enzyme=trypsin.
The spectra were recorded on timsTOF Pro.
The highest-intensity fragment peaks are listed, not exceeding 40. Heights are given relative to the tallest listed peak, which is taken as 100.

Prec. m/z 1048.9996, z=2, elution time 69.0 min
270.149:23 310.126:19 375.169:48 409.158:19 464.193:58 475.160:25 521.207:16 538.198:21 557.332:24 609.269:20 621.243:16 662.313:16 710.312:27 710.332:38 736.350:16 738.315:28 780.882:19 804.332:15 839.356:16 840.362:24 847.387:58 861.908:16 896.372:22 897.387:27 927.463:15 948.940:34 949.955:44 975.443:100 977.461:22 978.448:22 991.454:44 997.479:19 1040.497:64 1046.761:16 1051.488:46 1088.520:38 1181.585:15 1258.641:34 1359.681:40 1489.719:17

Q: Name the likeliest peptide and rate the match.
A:
  SIC(+71.04)YAETGLLGAHFVC(+71.04)DR, very high, 99%

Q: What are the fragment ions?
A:
mz,ion
375.169,b3
464.193,y3
538.198,C(+71.04)YAE internal
609.269,b5
710.312,a6
710.332,y5
736.350,y13-NH3^2
738.315,b6
839.356,b7
847.387,y6
861.908,y15^2
896.372,b8
948.940,y16^2
975.443,y8
991.454,b9-H2O
1040.497,precursor-NH3^2
1088.520,y9
1258.641,y11
1359.681,y12

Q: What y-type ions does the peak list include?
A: y3, y5, y6, y8, y9, y11, y12, y15 and y16.